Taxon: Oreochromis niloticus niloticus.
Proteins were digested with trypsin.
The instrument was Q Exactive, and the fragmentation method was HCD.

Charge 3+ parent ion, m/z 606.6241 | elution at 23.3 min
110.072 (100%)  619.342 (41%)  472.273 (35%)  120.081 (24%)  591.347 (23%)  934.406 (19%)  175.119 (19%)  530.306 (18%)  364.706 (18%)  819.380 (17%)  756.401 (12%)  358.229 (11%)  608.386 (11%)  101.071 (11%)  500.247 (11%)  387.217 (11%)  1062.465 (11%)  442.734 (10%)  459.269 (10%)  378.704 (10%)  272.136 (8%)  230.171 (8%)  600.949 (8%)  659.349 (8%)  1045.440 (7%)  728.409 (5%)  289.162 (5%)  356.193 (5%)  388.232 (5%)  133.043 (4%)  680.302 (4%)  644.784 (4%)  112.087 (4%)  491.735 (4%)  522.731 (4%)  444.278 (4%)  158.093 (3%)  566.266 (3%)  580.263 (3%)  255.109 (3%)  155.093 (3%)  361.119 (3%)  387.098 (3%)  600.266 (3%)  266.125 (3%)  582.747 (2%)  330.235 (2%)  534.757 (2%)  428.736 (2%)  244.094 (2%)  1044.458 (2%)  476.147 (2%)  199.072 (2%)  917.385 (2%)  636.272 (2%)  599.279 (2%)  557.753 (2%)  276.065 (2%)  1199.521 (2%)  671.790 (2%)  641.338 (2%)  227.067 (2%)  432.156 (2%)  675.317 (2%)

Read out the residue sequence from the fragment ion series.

Precursor m/z 606.6241 at 3+ works out to 1816.850 Da neutral mass.

y ladder, read from the C-terminal end, beginning with water plus a proton (19.018):
y1 175.119: +156.101 = R
y2 289.162: +114.043 = N
y3 388.232: +99.070 = V
y4 459.269: +71.037 = A
y5 530.306: +71.037 = A
y6 659.349: +129.043 = E
y7 819.380: +160.031 = C(+57.02)
y8 934.406: +115.026 = D
y9 1062.465: +128.059 = Q
y10 1199.521: +137.056 = H
Spacing between the final y ion and MH+: 618.34 = residues left unassigned

b ions read from the N-terminal end; the starting point is a proton (1.007):
b1 358.229: +357.222 = Q with the terminal +229.16
b2 472.273: +114.044 = N
b3 619.342: +147.069 = F
b4 756.401: +137.059 = H

Result: (tmt)-QNFHQDC(cam)EAAVNR, 1816.848 Da (calculated).

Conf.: confident, 99%
Peak assignments: imm Q 101.07, imm H 110.07, imm R-NH3 112.09, imm F 120.08, imm C(cam) 133.04, y1-NH3 158.09, y1 175.12, intact tag 230.17, QD internal 244.09, HQ internal 266.13, y2-NH3 272.14, DC(cam) internal 276.07, y2 289.16, a1 330.24, AAVN internal 356.19, b1 358.23, C(cam)EA internal 361.12, b4^2 378.70, y3 388.23, C(cam)EAA internal 432.16, b5^2 442.73, a2 444.28, y4 459.27, b2 472.27, DC(cam)EA internal 476.15, b6-NH3^2 491.74, b6^2 500.25, y9-H2O^2 522.73, y5 530.31, b7^2 580.26, a3 591.35, y10^2 600.27, prec-NH3^3 600.95, b3 619.34, b8-NH3^2 636.27, y6-H2O 641.34, b8^2 644.78, y6 659.35, b9-NH3^2 671.79, b9^2 680.30, a4 728.41, b4 756.40, y7 819.38, y8-NH3 917.39, y8 934.41, y9-H2O 1044.46, y9-NH3 1045.44, y9 1062.47, y10 1199.52